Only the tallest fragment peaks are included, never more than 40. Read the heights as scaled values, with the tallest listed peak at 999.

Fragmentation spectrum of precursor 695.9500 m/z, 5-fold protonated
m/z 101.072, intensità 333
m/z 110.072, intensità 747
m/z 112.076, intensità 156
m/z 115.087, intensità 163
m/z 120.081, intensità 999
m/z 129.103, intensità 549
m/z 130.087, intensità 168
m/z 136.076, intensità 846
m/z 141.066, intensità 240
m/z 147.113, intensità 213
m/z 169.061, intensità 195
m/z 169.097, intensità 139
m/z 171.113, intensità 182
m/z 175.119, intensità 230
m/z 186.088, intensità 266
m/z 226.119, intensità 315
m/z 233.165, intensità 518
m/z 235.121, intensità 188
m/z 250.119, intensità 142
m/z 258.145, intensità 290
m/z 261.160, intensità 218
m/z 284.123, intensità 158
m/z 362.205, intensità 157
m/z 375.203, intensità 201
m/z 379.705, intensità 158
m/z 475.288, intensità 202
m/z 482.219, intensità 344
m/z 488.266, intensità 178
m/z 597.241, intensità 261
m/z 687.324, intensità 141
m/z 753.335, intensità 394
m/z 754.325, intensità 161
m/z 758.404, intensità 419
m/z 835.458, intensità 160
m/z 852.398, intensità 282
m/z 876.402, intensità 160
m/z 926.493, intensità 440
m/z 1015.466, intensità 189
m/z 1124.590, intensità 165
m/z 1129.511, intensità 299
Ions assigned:
147.113: y1
362.205: y3
475.288: y4
758.404: y7
379.705: y7^2
926.493: y9
1124.590: y11
186.088: b2
129.103: y1-H2O
130.087: y1-NH3
258.145: y2-NH3
169.061: b2-NH3
169.097: int(PA)
226.119: int(QP)
235.121: int(PH)
284.123: int(PAD)
101.072: imm. Q
110.072: imm. H
120.081: imm. F
136.076: imm. Y
Hits:
- ANQPPHGVPQLSLYEHFNSPHPTPAPADISQK with an M+1 precursor: 55%

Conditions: Sample origin: Homo sapiens. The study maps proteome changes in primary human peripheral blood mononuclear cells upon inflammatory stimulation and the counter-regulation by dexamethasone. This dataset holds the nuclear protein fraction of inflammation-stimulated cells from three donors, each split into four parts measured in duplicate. Sample conditions: material: peripheral blood mononuclear cells; treatment: inflammatory stimulation; extract: nuclear proteins; method: Q Exactive LC-MS/MS. Enzyme: trypsin. Which fragmentation method? HCD.